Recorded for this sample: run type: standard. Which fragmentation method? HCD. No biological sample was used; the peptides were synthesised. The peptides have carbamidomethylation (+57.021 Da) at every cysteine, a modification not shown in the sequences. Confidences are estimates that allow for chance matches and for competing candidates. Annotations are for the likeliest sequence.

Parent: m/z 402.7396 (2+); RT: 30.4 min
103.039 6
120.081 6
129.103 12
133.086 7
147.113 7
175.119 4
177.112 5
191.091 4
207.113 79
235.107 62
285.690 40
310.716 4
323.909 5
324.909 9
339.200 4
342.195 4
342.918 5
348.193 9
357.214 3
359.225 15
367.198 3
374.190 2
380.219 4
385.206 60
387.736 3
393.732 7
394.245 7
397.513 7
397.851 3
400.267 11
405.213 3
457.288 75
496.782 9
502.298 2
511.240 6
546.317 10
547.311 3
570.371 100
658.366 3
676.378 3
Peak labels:
147.113: y1
400.267: y3
457.288: y4
570.371: y5
285.690: y5++
359.225: y6++
235.107: b2
348.193: b3
405.213: b4
658.366: b6
129.103: y1-H2O
207.113: a2
393.732: parent-H2O++
120.081: immonium F
Proposed sequence: SFLGPRK (0.95)
Chemical formula: C37H61N11O9; Matched intensity: 70%; Bonds covered: 5 of 6